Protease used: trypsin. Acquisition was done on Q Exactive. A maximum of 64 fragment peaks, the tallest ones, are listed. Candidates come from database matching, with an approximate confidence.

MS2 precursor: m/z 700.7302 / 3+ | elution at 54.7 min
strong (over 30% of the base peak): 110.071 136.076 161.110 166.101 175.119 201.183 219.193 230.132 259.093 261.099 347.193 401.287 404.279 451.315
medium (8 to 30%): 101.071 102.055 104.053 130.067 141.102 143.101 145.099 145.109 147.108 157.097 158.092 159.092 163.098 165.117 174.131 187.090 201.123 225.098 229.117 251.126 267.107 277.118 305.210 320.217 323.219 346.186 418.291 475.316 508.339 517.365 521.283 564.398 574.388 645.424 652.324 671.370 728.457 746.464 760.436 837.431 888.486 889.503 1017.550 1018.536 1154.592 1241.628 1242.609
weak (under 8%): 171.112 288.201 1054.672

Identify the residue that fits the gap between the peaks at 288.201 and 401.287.
Between the peaks lies a gap of 113.086, matching leucine or isoleucine (L/I), for which the residue mass is 113.084.

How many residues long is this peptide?
Peptide length = 16 residues.

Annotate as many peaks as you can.
110.071 is imm H; 175.119 is y1+; 401.287 is y3+; 404.279 is b1+; 475.316 is b2+; 305.210 is tag ion; 574.388 is b3+; 1017.550 is y8+; 101.071 is imm Q; 645.424 is b4+; 888.486 is y7+; 746.464 is b5+; 760.436 is y6+; 1154.592 is y9+; 104.053 is imm M; 1241.628 is y10+; 158.092 is y1-NH3+; 728.457 is b5-H2O+; 102.055 is imm E; 288.201 is y2+

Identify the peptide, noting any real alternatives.
(itraq8)-VAVATLSHEQMIDLLR (prob. 0.99)

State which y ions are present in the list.
y1, y2, y3, y6, y7, y8, y9 and y10.

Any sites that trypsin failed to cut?
None present.

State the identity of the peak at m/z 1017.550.
The identity of the m/z 1017.550 peak is y8+: the last 8 residues (EQMIDLLR), charge 1+.